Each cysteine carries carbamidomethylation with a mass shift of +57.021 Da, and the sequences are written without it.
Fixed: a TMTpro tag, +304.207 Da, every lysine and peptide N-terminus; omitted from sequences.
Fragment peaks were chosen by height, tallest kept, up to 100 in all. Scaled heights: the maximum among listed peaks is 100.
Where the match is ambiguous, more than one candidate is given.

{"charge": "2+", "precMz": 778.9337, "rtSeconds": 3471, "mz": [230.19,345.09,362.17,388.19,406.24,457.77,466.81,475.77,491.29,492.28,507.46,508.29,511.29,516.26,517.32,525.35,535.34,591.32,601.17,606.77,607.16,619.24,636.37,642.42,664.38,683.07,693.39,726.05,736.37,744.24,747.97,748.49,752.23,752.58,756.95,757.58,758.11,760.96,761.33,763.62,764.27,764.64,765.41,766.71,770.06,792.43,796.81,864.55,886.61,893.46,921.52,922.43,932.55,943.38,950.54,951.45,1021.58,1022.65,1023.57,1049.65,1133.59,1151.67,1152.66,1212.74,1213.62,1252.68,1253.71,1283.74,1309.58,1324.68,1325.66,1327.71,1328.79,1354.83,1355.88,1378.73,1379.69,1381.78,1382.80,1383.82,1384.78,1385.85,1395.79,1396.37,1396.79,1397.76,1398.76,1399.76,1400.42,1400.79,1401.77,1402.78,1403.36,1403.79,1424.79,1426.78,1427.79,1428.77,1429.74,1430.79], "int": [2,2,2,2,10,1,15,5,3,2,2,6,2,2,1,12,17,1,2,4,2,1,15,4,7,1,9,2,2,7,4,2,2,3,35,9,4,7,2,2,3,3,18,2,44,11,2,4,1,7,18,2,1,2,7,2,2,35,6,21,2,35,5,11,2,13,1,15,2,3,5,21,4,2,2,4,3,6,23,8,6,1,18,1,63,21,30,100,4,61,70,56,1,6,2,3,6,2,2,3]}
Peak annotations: 508.29 [y4], 664.38 [y6], 765.41 [y7], 864.55 [y8], 921.52 [y9], 1022.65 [y10], 1151.67 [y11], 406.24 [b1], 535.34 [b2], 636.37 [b3], 693.39 [b4], 792.43 [b5], 893.46 [b6], 950.54 [b7], 1049.65 [b8], 1212.74 [b9], 1283.74 [b10], 1382.80 [b11], 491.29 [y4-NH3], 748.49 [y7-NH3], 932.55 [b7-H2O], 507.46 [a2], 764.64 [a5], 770.06 [parent-H2O++], 922.43 [y9 M+1], 951.45 [b7 M+1], 1023.57 [y10 M+1], 1152.66 [y11 M+1], 1213.62 [b9 M+1], 1383.82 [b11 M+1]
ID: TETGVTGVYAVR
Assignment confidence: confident
Not ruled out: none
Bond coverage: 11 of 11; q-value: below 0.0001; Measured neutral mass: 1555.853 Da; Order taken from the database: none

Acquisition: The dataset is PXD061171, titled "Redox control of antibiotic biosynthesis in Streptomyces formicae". Derived from Streptomyces formicae. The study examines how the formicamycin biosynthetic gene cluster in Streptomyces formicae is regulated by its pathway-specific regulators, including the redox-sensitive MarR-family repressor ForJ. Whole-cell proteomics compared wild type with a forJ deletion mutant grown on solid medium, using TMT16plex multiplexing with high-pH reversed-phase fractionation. The sample: material: whole-cell biomass; medium: SFM agar; time: 5 days growth. Proteins were digested with trypsin. How were the spectra acquired? On Orbitrap Eclipse, using CID. Fragment tolerance: 0.5 m/z.